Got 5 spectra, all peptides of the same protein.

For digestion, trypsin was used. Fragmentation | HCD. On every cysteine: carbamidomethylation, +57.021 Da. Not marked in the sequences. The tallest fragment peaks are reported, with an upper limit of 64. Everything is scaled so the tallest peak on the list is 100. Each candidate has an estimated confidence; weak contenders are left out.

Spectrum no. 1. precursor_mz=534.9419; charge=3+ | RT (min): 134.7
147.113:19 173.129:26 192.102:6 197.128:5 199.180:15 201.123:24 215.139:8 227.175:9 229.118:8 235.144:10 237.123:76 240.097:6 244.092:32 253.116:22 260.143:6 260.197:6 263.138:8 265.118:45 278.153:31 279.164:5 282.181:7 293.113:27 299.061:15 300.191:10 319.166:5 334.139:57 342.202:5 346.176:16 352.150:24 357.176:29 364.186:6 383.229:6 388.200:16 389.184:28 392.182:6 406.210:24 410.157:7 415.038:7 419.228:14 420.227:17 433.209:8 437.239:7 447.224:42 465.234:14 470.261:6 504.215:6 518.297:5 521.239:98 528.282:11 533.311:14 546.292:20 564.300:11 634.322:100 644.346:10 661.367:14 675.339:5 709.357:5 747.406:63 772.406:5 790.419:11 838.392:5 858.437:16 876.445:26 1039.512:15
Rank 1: TYSIVYELIDQMK
Conf.: 99%
Lower-ranked matches: n/a
Peak annotations:
- 147.11: y1
- 173.13: int SI-28
- 199.18: int LI-28
- 201.12: int SI
- 227.18: int LI
- 229.12: int ID
- 235.14: int VY-28
- 237.12: a2
- 244.09: int DQ
- 260.14: y2-18
- 263.14: int VY
- 265.12: b2
- 278.15: y2
- 282.18: int SIV-18
- 293.11: int YE
- 300.19: int SIV
- 334.14: b3-18
- 342.20: int LID
- 346.18: int YSI-18
- 352.15: b3
- 357.18: int IDQ
- 364.19: int YSI
- 388.20: y3-18
- 389.18: y3-17
- 392.18: int VYE
- 406.21: y3
- 437.24: a4
- 447.22: b4-18
- 465.23: b4
- 470.26: int LIDQ
- 504.22: y4-17
- 521.24: y4
- 546.29: b5-18
- 564.30: b5
- 634.32: y5
- 709.36: b6-18
- 747.41: y6
- 838.39: b7-18
- 858.44: y7-18
- 876.45: y7
- 1039.51: y8

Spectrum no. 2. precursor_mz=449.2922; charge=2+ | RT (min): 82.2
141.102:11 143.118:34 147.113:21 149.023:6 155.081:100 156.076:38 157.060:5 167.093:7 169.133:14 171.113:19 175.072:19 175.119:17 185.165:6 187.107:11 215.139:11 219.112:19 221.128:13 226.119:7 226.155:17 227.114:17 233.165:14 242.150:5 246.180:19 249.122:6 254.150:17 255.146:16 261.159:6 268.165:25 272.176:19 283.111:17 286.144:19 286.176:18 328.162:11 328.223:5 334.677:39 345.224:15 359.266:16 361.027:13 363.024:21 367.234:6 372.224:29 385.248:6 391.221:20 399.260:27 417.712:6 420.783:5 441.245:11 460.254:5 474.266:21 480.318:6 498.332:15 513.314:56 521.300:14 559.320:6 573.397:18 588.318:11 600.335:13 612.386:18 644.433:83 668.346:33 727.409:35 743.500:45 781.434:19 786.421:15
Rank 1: GPVATLLVK
Conf.: 99%
Lower-ranked matches: n/a
Peak annotations:
- 147.11: y1
- 155.08: b2
- 226.16: a3
- 246.18: y2
- 254.15: b3
- 268.17: int PVA
- 286.18: int ATL
- 328.22: int TLL
- 359.27: y3
- 399.26: int ATLL
- 420.78: y8^2
- 573.40: y5
- 644.43: y6
- 743.50: y7

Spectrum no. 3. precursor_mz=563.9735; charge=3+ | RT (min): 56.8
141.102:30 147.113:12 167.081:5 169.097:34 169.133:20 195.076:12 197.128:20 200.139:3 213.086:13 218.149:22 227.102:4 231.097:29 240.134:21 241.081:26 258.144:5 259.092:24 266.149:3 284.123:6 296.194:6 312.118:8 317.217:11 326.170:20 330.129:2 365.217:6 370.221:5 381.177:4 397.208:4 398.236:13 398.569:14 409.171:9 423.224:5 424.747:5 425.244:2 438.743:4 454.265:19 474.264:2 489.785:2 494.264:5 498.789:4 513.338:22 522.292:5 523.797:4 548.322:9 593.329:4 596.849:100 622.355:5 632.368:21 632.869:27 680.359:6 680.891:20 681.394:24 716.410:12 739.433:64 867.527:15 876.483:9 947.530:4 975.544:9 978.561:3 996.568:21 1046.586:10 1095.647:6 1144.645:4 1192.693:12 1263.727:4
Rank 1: EEAPAPVEKPEPVVAK
Conf.: 99%
Lower-ranked matches: n/a
Peak annotations:
- 141.10: int AP-28
- 147.11: y1
- 169.10: int AP
- 169.13: int PV-28
- 197.13: int PV
- 200.14: y2-18
- 218.15: y2
- 227.10: int PE
- 231.10: a2
- 240.13: int APA
- 241.08: b2-18
- 258.14: int EK
- 259.09: b2
- 266.15: int PAP
- 296.19: int PVV
- 312.12: b3-18
- 317.22: y3
- 326.17: int PVE
- 330.13: b3
- 365.22: int PAPV
- 370.22: y7^2
- 397.21: int APVE
- 409.17: b4-18
- 423.22: int PEPV
- 454.27: y13^3
- 489.79: y9-18^2
- 498.79: y9^2
- 513.34: y5
- 522.29: int PEPVV
- 548.32: y10^2
- 593.33: int PEPVVA
- 596.85: y11^2
- 622.36: int PAPVEK
- 632.37: y12^2
- 632.87: y12^2 iso1
- 680.36: int PVEKPE
- 680.89: y13^2
- 681.39: y13^2 iso1
- 716.41: y14^2
- 739.43: y7
- 867.53: y8
- 978.56: y9-18
- 996.57: y9
- 1095.65: y10
- 1192.69: y11
- 1263.73: y12

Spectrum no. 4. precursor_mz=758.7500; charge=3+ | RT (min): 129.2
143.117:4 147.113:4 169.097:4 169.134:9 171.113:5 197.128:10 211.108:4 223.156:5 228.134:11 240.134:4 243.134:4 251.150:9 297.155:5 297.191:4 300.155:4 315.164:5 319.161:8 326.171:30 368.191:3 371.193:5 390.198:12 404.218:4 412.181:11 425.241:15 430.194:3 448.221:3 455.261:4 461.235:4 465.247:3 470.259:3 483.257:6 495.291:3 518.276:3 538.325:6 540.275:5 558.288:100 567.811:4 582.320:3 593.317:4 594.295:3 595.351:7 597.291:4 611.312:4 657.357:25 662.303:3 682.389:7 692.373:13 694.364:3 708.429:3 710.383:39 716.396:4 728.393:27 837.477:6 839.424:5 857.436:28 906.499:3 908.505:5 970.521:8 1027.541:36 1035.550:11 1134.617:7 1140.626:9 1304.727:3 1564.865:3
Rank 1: VQSAGPGIPVEVLGLEAVPAAGDK
Conf.: 99%
Lower-ranked matches: n/a
Peak annotations:
- 143.12: int GI-28
- 147.11: y1
- 169.10: int PA
- 169.13: int PV-28
- 171.11: int GI
- 197.13: int PV
- 211.11: b2-17
- 228.13: b2
- 240.13: int PAA
- 243.13: int LE
- 297.16: b3-18
- 300.16: int GLE
- 315.16: b3
- 319.16: y3
- 326.17: int PVE
- 368.19: b4-18
- 371.19: int GLEA
- 390.20: y4
- 412.18: int PAAGD
- 425.24: int PVEV
- 461.24: y5
- 538.33: int PVEVL
- 540.28: b6
- 558.29: y6
- 657.36: y7
- 682.39: a8
- 692.37: b8-18
- 710.38: b8
- 728.39: y8
- 839.42: y9-18
- 857.44: y9
- 906.50: b10
- 970.52: y10
- 1027.54: y11
- 1035.55: b11
- 1134.62: b12
- 1140.63: y12
- 1304.73: b14
- 1564.87: y16

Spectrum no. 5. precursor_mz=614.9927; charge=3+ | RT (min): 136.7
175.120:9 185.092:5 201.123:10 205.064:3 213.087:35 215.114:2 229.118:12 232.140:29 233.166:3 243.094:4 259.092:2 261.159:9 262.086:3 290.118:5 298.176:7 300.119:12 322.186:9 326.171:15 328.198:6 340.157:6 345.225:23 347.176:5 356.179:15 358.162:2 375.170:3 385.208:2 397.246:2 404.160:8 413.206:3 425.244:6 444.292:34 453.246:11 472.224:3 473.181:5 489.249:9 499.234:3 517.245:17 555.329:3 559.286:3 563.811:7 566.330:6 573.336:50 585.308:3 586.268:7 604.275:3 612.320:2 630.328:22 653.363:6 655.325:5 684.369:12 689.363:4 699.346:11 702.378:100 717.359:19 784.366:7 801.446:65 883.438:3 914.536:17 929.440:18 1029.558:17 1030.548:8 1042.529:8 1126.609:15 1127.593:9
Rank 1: AAM[+15.9949]GGLLSPDIVEEVLGR
Conf.: 99%
Lower-ranked matches: n/a
Peak annotations:
- 175.12: y1
- 185.09: int SP
- 201.12: int LS
- 205.06: int M[+15.9949]G
- 213.09: int PD
- 215.11: y2-17
- 229.12: int DI
- 232.14: y2
- 259.09: int EE
- 262.09: int M[+15.9949]GG
- 290.12: b3
- 298.18: int LSP
- 300.12: int SPD
- 326.17: int PDI
- 328.20: y3-17
- 345.23: y3
- 358.16: int VEE
- 375.17: int M[+15.9949]GGL
- 404.16: b5
- 413.21: int LSPD
- 444.29: y4
- 453.25: b6-64
- 489.25: a6
- 499.23: b6-18
- 517.25: b6
- 555.33: y5-18
- 563.81: y10^2
- 566.33: b7-64
- 573.34: y5
- 612.32: b7-18
- 630.33: b7
- 653.36: b8-64
- 684.37: y6-18
- 689.36: a8
- 699.35: b8-18
- 702.38: y6
- 717.36: b8
- 801.45: y7
- 914.54: y8
- 929.44: b10
- 1029.56: y9
- 1042.53: b11
- 1126.61: y10

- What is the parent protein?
  Translation initiation factor IF-2 (infB, Q6MMS6, Bdellovibrio bacteriovorus).

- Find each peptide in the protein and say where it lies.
  EEAPAPVEKPEPVVAK (170-185), GPVATLLVK (660-668), VQSAGPGIPVEVLGLEAVPAAGDK (698-721), TYSIVYELIDQMK (848-860), AAMGGLLSPDIVEEVLGR (861-878).

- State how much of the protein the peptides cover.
  Sequence coverage: 80/975 residues, 8%.